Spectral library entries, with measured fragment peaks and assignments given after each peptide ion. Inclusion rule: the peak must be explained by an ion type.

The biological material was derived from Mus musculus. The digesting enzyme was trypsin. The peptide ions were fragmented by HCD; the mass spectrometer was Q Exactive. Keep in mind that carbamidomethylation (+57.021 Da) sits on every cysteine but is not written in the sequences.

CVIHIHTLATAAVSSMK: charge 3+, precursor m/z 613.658
mz: 187.145 I: 12 annotation: TL-28 internal, mz: 197.129 I: 5 annotation: TL-18 internal, mz: 215.139 I: 7 annotation: TL internal, mz: 223.155 I: 20 annotation: IH-28 internal, mz: 232.111 I: 100 annotation: a2,
mz: 242.151 I: 4 annotation: AAV internal, mz: 251.150 I: 31 annotation: IH internal, mz: 260.106 I: 33 annotation: b2, mz: 278.152 I: 4 annotation: y2, mz: 315.166 I: 4 annotation: ATAA internal,
mz: 364.234 I: 6 annotation: IHI internal, mz: 365.185 I: 18 annotation: y3, mz: 380.699 I: 12 annotation: b6^2, mz: 422.217 I: 18 annotation: b7-18^2, mz: 431.222 I: 4 annotation: b7^2,
mz: 452.216 I: 24 annotation: y4, mz: 510.250 I: 15 annotation: b4, mz: 551.286 I: 7 annotation: y5, mz: 564.802 I: 4 annotation: b10-18^2, mz: 622.325 I: 20 annotation: y6,
mz: 693.358 I: 16 annotation: y7, mz: 760.401 I: 12 annotation: b6, mz: 794.412 I: 15 annotation: y8, mz: 831.448 I: 4 annotation: y16-17^2, mz: 865.444 I: 17 annotation: y9,
mz: 1079.572 I: 4 annotation: y11
Confidence: 0.99

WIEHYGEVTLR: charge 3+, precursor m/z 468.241
mz: 158.092 I: 15 annotation: y1-17, mz: 159.091 I: 100 annotation: immonium W, mz: 175.119 I: 53 annotation: y1, mz: 187.144 I: 6 annotation: TL-28 internal, mz: 215.138 I: 7 annotation: TL internal,
mz: 229.118 I: 3 annotation: EV internal, mz: 239.112 I: 3 annotation: EH-28 internal, mz: 249.098 I: 33 annotation: EH-18 internal, mz: 267.109 I: 25 annotation: EH internal, mz: 271.176 I: 5 annotation: y2-17,
mz: 272.175 I: 19 annotation: a2, mz: 273.135 I: 6 annotation: HY-28 internal, mz: 288.202 I: 19 annotation: y2, mz: 301.128 I: 8 annotation: HY internal, mz: 380.191 I: 22 annotation: IEH internal,
mz: 389.249 I: 41 annotation: y3, mz: 488.316 I: 25 annotation: y4, mz: 617.361 I: 7 annotation: y5, mz: 674.384 I: 81 annotation: y6, mz: 837.445 I: 64 annotation: y7,
mz: 974.514 I: 6 annotation: y8
Confidence: 0.99